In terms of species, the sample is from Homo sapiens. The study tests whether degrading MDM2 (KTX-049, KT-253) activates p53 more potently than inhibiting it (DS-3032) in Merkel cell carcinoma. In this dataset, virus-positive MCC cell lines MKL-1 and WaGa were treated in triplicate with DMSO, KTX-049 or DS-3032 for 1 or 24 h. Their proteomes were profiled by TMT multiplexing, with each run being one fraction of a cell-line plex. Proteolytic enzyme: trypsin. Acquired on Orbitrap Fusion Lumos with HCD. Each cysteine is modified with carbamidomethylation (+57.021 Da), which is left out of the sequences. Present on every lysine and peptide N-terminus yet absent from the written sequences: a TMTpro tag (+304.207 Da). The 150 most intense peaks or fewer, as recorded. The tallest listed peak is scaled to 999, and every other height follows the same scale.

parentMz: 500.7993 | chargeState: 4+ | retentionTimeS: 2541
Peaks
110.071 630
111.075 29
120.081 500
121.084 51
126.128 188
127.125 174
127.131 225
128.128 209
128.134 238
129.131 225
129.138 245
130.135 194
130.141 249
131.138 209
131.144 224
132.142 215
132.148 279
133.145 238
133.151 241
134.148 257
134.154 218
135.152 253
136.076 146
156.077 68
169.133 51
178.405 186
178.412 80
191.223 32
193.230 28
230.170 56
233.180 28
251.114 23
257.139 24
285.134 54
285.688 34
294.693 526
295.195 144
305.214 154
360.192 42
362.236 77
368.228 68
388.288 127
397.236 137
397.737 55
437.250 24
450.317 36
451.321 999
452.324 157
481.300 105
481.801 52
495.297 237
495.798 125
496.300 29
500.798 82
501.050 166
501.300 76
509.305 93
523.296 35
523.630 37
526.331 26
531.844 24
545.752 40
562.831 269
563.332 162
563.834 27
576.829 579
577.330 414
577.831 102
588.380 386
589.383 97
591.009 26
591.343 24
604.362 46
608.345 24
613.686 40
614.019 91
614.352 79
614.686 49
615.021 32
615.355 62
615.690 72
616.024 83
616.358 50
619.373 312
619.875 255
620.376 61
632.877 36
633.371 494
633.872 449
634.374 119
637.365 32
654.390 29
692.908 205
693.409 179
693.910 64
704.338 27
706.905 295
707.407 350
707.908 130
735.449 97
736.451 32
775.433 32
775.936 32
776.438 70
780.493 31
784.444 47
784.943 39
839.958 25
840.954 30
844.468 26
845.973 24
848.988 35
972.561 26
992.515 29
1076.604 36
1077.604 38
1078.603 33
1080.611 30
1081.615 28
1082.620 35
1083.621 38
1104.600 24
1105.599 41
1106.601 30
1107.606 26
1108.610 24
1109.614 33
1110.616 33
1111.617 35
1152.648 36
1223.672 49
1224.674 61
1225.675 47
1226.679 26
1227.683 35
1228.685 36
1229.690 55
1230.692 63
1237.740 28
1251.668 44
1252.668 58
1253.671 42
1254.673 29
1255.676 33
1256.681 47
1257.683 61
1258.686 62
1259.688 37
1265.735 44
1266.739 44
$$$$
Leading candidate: GFQRPVYLFHK (0.99)
PTMs: only the fixed ones
Elemental formula: C84[13C]14H148N20[15N]4O20
Monoisotopic mass: 1999.1653 Da
Intensity explained: 72%
Neutral mass: 1999.168 Da
Explained peaks: [(110.071, "immonium H"), (111.075, "immonium H isotope"), (120.081, "immonium F"), (121.084, "immonium F isotope"), (126.128, "reporter ion"), (127.125, "reporter ion"), (127.131, "reporter ion"), (128.128, "reporter ion"), (128.134, "reporter ion"), (129.131, "reporter ion"), (129.138, "reporter ion"), (130.135, "reporter ion"), (130.141, "reporter ion"), (131.138, "reporter ion"), (131.144, "reporter ion"), (132.142, "reporter ion"), (132.148, "reporter ion"), (133.145, "reporter ion"), (133.151, "reporter ion"), (134.148, "reporter ion"), (134.154, "reporter ion"), (135.152, "reporter ion"), (136.076, "immonium Y"), (257.139, "internal-FH-CO"), (285.134, "internal-FH"), (294.693, "y2^2"), (295.195, "y2^2 isotope"), (305.214, "intact tag"), (360.192, "internal-PVY"), (362.236, "b1"), (368.228, "y3^2"), (397.236, "b4^2"), (397.737, "b4^2 isotope"), (437.250, "b5-NH3^2"), (451.321, "y1"), (452.324, "y1 isotope"), (495.297, "b6^2"), (495.798, "b6^2 isotope"), (496.300, "b6^2 2nd isotope"), (500.798, "precursor^4"), (501.050, "precursor^4 isotope"), (501.300, "precursor^4 2nd isotope"), (509.305, "b2"), (523.296, "internal-VYLF"), (576.829, "b7^2"), (577.330, "b7^2 isotope"), (577.831, "b7^2 2nd isotope"), (588.380, "y2"), (589.383, "y2 isotope"), (604.362, "y7^2"), (633.371, "b8^2"), (633.872, "b8^2 isotope"), (634.374, "b8^2 2nd isotope"), (637.365, "b3"), (706.905, "b9^2"), (707.407, "b9^2 isotope"), (707.908, "b9^2 2nd isotope"), (735.449, "y3"), (736.451, "y3 isotope"), (775.433, "b10^2"), (775.936, "b10^2 isotope"), (776.438, "b4-NH3"), (972.561, "b6-NH3"), (1152.648, "b7"), (1237.740, "a8"), (1265.735, "b8"), (1266.739, "b8 isotope")]